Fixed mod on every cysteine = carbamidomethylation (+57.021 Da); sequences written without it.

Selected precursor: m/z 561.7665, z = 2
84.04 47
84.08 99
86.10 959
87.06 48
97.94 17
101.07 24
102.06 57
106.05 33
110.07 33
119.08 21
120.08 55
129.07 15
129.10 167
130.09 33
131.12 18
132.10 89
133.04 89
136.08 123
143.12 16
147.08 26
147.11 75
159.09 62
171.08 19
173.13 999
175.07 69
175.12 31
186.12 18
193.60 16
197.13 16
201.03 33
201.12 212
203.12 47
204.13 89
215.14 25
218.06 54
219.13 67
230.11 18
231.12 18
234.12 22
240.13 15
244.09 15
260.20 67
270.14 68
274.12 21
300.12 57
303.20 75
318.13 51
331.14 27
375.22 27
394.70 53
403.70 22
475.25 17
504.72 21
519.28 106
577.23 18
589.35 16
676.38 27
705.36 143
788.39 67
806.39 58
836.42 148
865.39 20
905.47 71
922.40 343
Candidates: {"SLGCWSEVGK": "99%"}
Modified residues: only the fixed ones | Formula: C48H75N13O16S | Theoretical neutral mass: 1121.5175 Da | Mass error: +0.8 ppm | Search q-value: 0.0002 | From protein: Metalloendopeptidase (NEMVEDRAFT_v1g109423, A7S8W2) | Position in protein: 31-40
Assignments:
84.04 47 Imm-E-18
84.08 99 Imm-K-17
86.10 959 Imm-L/I
87.06 48 n/a
97.94 17 n/a
101.07 24 n/a
102.06 57 Imm-E
106.05 33 n/a
110.07 33 n/a
119.08 21 n/a
120.08 55 n/a
129.07 15 n/a
129.10 167 y1-18
130.09 33 y1-17
131.12 18 n/a
132.10 89 n/a
133.04 89 Imm-C(cam)
136.08 123 n/a
143.12 16 n/a
147.08 26 n/a
147.11 75 y1
159.09 62 Imm-W
171.08 19 n/a
173.13 999 a2
175.07 69 n/a
175.12 31 n/a
186.12 18 y2-18
193.60 16 n/a
197.13 16 n/a
201.03 33 n/a
201.12 212 b2
203.12 47 n/a
204.13 89 y2
215.14 25 n/a
218.06 54 internal GC
219.13 67 n/a
230.11 18 n/a
231.12 18 n/a
234.12 22 n/a
240.13 15 b3-18
244.09 15 n/a
260.20 67 n/a
270.14 68 n/a
274.12 21 internal WS
300.12 57 n/a
303.20 75 y3
318.13 51 n/a
331.14 27 internal LGC
375.22 27 n/a
394.70 53 n/a
403.70 22 n/a
475.25 17 n/a
504.72 21 n/a
519.28 106 y5
577.23 18 n/a
589.35 16 n/a
676.38 27 n/a
705.36 143 y6
788.39 67 n/a
806.39 58 n/a
836.42 148 n/a
865.39 20 y7
905.47 71 n/a
922.40 343 y8

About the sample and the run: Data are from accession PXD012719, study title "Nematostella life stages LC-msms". Sample source (organism): Nematostella vectensis. Digestion: trypsin. Analysis was carried out on Q Exactive. Where isotope peaks gave a fragment's charge, it was converted to its singly charged m/z.